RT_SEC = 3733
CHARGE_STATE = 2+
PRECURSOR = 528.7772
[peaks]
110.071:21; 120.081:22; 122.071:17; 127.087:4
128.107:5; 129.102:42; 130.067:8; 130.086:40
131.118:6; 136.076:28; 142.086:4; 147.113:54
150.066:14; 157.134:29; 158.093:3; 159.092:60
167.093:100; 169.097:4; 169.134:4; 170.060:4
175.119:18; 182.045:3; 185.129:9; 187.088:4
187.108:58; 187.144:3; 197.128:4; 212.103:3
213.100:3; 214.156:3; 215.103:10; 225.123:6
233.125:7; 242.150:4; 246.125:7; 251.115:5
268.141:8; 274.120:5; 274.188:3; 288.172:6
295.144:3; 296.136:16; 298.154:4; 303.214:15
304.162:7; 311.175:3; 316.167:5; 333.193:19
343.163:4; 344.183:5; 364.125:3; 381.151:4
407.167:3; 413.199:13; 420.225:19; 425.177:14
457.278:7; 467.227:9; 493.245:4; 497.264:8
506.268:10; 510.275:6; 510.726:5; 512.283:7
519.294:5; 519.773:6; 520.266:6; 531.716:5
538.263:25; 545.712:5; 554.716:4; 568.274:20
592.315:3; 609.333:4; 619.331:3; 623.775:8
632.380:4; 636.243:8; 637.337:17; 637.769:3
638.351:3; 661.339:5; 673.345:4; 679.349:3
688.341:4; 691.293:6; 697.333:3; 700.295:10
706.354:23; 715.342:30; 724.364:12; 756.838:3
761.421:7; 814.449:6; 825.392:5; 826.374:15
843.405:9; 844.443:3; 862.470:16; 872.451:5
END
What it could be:
- H[+57.0215]TELVSWK (50%)
- [+57.0215]-HTELVSWK (40%)
Precursor neutral mass: 1055.540 Da
Annotated peaks (best match): 147.113 is y1, 333.193 is y2, 420.225 is y3, 519.294 is y4, 632.380 is y5, 761.421 is y6, 862.470 is y7, 296.136 is b2, 425.177 is b3, 538.263 is b4, 637.337 is b5, 724.364 is b6, 129.102 is y1-18, 130.086 is y1-17, 316.167 is y2-17, 407.167 is b3-18, 706.354 is b6-18, 167.093 is a1, 268.141 is a2, 609.333 is a5, 519.773 is parent-18^2, 520.266 is parent-17^2, 169.097 is VS-18 internal, 187.108 is VS internal, 246.125 is SW-28 internal, 274.120 is SW internal, 344.183 is TEL internal, 110.071 is imm H, 159.092 is imm W

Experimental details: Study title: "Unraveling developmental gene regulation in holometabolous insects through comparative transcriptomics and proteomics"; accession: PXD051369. Organism of origin: Bombyx mori. The sample: material: whole animal; time: egg, freshly laid (white); stage: egg. The peptides come from proteins digested with trypsin. Acquisition details: instrument Orbitrap Exploris 480, fragmentation HCD.